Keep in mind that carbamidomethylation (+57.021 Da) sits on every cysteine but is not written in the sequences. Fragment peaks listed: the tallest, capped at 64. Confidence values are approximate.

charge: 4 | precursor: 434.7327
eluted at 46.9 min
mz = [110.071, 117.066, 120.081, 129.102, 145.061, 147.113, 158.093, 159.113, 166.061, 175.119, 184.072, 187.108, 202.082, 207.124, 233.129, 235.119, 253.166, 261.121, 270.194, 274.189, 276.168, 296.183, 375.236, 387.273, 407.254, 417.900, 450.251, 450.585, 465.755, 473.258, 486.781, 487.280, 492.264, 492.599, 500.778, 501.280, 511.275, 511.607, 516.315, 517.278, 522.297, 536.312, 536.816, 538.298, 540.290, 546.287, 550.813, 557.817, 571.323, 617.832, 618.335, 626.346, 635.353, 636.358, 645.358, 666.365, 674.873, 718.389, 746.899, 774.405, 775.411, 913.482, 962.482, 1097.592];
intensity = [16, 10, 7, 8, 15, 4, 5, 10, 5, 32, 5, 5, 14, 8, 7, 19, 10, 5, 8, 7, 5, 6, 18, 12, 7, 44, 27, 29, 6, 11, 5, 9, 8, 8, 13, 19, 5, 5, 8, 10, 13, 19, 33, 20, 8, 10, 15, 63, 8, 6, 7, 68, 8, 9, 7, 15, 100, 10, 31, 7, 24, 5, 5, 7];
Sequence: VSGGSPHAIREEELVR (99%)
Mods: none | Explained intensity: 69% | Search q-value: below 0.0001 | Protein: N-acetylmuramoyl-L-alanine amidase CwlM (cwlM, L7N653) | Residues: 167-182 | Neutral mass: 1734.902 Da | Residues the ladder does not order: V1-S2
Identified fragments:
175.119 y1
274.189 y2
387.273 y3
516.315 y4
645.358 y5
774.405 y6
465.755 y7++
522.297 y8++
557.817 y9++
626.346 y10++
417.900 y10+++
674.873 y11++
450.251 y11+++
718.389 y12++
746.899 y13++
775.411 y14++
517.278 y14+++
187.108 b2
546.287 b11++
158.093 y1-NH3
913.482 y7-NH3
1097.592 y9-NH3
617.832 y10-NH3++
666.365 y11-NH3++
159.113 a2
117.066 SG-CO internal
145.061 SG internal
184.072 SGG-H2O internal
202.082 SGG internal
207.124 PH-CO internal
235.119 PH internal
110.071 imm H
450.585 y11+++ isotope
618.335 y10-NH3++ isotope
Probably co-isolated: LRHPDRPAGVPYVTR (4+, m/z 434.24): b2 270.194, y2 276.168, y3 375.236, b3 407.254, y4 538.298, y5 635.353

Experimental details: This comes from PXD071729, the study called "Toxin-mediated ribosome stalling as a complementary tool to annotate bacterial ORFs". Derived from Mycobacterium tuberculosis H37Rv. Protein digestion was performed with trypsin. Analysis was carried out on Orbitrap Eclipse.